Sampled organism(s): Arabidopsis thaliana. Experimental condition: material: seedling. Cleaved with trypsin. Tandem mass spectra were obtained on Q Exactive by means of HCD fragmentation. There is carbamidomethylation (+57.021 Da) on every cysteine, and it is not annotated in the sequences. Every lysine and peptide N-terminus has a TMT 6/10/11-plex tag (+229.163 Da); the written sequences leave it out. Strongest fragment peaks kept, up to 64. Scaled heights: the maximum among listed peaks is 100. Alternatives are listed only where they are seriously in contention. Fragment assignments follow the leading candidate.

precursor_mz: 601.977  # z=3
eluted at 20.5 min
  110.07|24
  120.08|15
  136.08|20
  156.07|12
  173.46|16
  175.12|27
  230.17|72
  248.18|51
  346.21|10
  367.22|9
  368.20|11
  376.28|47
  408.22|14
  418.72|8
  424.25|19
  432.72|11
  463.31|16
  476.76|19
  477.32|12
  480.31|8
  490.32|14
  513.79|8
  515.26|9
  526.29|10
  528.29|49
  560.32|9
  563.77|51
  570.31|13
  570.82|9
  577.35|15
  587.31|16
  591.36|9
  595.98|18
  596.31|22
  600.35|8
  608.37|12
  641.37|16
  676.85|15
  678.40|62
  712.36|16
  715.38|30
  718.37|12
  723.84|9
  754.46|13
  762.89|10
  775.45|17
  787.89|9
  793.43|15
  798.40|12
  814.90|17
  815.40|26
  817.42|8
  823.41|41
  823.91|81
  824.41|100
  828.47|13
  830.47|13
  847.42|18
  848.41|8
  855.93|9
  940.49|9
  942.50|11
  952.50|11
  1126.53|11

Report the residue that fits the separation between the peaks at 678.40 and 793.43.
They sit 115.03 apart, and that matches aspartate (D) (residue mass 115.03).

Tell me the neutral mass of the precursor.
(m/z − 1.00728) × 3 = 1802.909 Da.

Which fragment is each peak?
y1 +K: 376.28
y2 +S: 463.31
y3 +N: 577.35
y4 +T: 678.40
y5 +D: 793.43
y6 +F: 940.49
b4 2+: 368.20
b5 2+ +E: 432.72
b7 +FD: 1126.53
b7 2+: 563.77
y3-NH3: 560.32
b4-NH3: 718.37
b5-NH3: 847.42
p-H2O 3+: 595.98
p-NH3 3+: 596.31
imm. F: 120.08
whole tag: 230.17

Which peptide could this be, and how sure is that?
* FSRDEFDTNSK: 90%